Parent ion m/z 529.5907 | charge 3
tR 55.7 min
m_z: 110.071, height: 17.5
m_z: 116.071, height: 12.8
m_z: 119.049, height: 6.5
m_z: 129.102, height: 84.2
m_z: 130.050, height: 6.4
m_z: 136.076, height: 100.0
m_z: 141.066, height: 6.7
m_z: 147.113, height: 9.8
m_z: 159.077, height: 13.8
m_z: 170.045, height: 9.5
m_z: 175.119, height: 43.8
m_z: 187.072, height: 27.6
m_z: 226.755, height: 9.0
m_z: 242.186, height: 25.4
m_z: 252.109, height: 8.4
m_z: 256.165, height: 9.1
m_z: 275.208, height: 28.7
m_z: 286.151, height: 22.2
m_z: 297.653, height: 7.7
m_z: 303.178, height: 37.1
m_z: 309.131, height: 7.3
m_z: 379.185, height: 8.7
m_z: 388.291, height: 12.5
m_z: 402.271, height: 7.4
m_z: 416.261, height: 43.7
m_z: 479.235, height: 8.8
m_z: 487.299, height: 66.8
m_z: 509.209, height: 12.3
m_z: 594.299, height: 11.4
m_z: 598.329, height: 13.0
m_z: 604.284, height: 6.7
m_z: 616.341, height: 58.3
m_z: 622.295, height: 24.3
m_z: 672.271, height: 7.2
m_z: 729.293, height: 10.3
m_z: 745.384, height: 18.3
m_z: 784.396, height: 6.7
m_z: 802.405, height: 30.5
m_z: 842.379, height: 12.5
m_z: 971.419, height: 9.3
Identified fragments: 110.071: imm(H), 136.076: imm(Y), 159.077: int. GE-CO, 175.119: y1, 187.072: int. GE, 252.109: int. GGH, 286.151: y2-NH3, 303.178: y2, 309.131: int. GGHG, 416.261: y3, 479.235: b6, 487.299: y4, 594.299: a7, 598.329: y5-H2O, 604.284: b7-H2O, 616.341: y5, 622.295: b7, 745.384: y6, 784.396: y7-H2O, 802.405: y7, 842.379: b9, 971.419: b10
Putative peptide: IGGHGGE(+14.02)YGEEALQR
Estimated probability: 90%
Mods: methylation on E7 | Elemental formula: C67H103N21O24 | Calculated mass: 1585.7485 Da | Mass error: +1.1 ppm | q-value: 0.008

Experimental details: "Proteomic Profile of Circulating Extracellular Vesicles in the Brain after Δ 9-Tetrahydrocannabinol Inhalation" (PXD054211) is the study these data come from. Material from Rattus norvegicus was analysed. Sample details: strain: Wistar; material: cerebrospinal fluid extracellular vesicles; extract: size-exclusion EV isolation, RIPA lysis, tryptic digest. Protein digestion was performed with trypsin. Data acquired on Q Exactive HF-X.